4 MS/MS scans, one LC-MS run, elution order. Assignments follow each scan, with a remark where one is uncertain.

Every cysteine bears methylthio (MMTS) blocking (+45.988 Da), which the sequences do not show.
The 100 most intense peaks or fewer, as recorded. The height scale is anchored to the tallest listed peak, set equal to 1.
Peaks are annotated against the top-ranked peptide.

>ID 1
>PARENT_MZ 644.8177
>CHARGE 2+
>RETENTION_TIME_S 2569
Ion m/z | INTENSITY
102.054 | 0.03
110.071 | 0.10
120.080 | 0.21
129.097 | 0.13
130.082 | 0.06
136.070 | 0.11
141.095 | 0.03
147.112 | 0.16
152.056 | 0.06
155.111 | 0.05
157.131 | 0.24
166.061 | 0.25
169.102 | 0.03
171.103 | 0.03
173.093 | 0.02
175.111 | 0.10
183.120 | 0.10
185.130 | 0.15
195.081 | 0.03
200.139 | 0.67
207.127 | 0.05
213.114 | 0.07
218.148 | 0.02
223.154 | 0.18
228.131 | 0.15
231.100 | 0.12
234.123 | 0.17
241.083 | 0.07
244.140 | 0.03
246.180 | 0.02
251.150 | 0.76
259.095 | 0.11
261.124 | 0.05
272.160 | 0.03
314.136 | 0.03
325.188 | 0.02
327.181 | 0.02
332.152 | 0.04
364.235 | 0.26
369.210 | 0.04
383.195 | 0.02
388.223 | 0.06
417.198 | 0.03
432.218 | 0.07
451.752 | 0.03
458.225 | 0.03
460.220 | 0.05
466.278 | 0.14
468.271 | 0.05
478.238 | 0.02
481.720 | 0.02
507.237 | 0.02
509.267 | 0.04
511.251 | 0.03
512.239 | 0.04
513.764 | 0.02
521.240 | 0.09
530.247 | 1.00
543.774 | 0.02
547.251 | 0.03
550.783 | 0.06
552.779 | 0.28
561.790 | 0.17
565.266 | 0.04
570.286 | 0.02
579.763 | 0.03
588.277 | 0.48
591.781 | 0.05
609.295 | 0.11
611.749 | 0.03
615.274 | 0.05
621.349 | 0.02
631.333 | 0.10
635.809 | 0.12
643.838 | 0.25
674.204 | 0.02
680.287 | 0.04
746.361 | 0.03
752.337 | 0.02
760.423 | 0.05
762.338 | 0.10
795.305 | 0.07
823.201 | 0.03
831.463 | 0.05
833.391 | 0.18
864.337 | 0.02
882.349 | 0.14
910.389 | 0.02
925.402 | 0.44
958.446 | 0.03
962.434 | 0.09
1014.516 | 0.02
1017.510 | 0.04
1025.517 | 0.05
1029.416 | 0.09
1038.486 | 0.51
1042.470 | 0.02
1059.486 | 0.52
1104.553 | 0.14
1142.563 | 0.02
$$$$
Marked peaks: 432.218 (y4), 547.251 (y5 +D), 762.338 (y7 +NT), 925.402 (y8 +Y), 1038.486 (y9 +I), 588.277 (y10^2 +H), 251.150 (b2 +IH), 364.235 (b3 +I), 579.763 (y10-NH3^2), 223.154 (a2), 635.809 (prec-H2O^2), 102.054 (imm(E)), 110.071 (imm(H))
Likeliest peptide: IHIYNTDAEGR (prob. 0.85)
Likely also present: ALSDAAKEDLQK (2+, m/z 644.84): 147.112 (y1), 185.130 (b2), 272.160 (b3), 458.225 (b5), 760.423 (y6), 831.463 (y7), 1014.516 (b10), 1104.553 (y10), 1142.563 (b11)

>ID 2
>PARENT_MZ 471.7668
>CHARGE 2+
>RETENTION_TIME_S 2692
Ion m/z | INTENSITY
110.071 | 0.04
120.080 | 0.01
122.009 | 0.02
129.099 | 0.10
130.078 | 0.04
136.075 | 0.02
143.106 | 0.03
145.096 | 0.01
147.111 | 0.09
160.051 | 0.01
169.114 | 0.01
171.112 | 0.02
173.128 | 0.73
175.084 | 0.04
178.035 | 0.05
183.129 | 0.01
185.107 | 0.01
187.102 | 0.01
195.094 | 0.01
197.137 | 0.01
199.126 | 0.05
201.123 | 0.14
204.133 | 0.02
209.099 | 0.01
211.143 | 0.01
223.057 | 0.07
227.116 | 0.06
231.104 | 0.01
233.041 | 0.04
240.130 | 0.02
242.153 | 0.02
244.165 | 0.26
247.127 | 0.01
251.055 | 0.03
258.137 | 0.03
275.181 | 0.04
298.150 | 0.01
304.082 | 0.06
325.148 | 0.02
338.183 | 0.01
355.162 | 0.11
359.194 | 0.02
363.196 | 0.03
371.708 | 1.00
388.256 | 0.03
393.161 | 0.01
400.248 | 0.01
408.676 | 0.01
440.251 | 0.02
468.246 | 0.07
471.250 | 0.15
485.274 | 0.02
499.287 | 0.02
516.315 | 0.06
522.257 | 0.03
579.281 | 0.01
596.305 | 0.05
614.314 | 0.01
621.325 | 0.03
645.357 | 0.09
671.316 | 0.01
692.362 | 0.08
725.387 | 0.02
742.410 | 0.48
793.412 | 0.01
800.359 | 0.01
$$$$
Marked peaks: 147.111 (y1 +K), 388.256 (y3 +LQ), 516.315 (y4 +Q), 645.357 (y5 +E), 742.410 (y6 +P), 371.708 (y6^2), 201.123 (b2 +SL), 499.287 (y4-NH3), 725.387 (y6-NH3), 363.196 (y6-NH3^2), 173.128 (a2), 211.143 (internal-LP), 355.162 (internal-PEQ), 468.246 (internal-LPEQ), 596.305 (internal-PEQLQ)
Likeliest peptide: SLPEQLQK (prob. 0.85)

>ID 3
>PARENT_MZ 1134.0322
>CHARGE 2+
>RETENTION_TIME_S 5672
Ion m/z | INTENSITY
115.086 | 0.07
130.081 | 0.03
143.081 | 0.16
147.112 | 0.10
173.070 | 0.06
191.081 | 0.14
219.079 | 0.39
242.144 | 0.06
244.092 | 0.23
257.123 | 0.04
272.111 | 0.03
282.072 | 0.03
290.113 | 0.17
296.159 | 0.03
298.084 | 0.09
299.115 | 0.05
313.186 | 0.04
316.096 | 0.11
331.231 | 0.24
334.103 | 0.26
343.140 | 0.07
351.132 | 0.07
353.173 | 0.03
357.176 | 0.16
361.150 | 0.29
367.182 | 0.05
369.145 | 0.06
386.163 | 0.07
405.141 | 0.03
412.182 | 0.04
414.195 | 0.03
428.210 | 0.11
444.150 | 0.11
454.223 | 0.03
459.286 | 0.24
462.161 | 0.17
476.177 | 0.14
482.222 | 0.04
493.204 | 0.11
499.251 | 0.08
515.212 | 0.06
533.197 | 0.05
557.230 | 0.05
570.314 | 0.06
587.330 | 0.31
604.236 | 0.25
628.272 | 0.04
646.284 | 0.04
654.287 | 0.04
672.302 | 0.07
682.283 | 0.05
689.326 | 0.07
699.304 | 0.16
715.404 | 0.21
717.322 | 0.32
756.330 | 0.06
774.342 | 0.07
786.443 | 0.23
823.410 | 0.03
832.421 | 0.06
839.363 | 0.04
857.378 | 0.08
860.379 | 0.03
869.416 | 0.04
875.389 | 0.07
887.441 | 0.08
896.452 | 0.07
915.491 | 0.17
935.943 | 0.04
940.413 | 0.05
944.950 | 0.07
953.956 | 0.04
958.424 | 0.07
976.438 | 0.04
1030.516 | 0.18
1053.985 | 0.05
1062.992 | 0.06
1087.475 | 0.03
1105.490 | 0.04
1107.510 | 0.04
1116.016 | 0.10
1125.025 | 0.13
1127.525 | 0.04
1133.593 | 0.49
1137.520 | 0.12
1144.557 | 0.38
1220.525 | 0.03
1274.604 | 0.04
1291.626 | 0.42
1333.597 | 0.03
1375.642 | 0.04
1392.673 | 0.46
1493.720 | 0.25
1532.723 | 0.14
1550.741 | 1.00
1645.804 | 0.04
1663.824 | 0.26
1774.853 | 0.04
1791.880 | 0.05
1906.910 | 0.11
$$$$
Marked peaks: nothing assigned
Likeliest peptide: not identified

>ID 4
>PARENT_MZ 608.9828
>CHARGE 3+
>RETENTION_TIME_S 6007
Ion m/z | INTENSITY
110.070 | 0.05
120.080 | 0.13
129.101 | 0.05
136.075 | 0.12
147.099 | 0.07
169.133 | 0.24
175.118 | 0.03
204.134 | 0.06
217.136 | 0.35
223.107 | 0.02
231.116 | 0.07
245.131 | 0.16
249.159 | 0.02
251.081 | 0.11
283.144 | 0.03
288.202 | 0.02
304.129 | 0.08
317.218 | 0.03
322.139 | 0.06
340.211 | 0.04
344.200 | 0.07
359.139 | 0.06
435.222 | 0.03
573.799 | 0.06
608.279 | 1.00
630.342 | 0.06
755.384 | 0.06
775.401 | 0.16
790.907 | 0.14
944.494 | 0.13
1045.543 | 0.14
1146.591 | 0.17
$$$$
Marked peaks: 204.134 (y2 +GK), 317.218 (y3 +L), 944.494 (y9), 1045.543 (y10 +T), 1146.591 (y11 +T), 573.799 (y11^2), 630.342 (y12^2 +L), 755.384 (y14^2 +SY), 790.907 (y15^2 +A), 245.131 (b2 +LM), 129.101 (y1-H2O), 217.136 (a2), 304.129 (internal-ASY-H2O), 322.139 (internal-ASY), 435.222 (internal-ASYL), 110.070 (imm(H)), 120.080 (imm(F)), 136.075 (imm(Y))
Likeliest peptide: LMASYLTTGFQASHLGK (prob. 0.99)

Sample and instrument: The sample was prepared from Heligmosomoides polygyrus bakeri. The study compares the excretory-secretory proteins of Heligmosomoides polygyrus bakeri fourth-stage larvae, males and females, that developed in mice with dextran sulphate sodium-induced colitis or in untreated control mice. Larvae were collected six days after infection, cultured by sex, and their secreted proteins identified by LC-MS/MS. Conditions of this sample: material: excretory-secretory products; time: L4 stage (6 days post infection). The digestion used trypsin. MS used: LTQ Orbitrap Elite.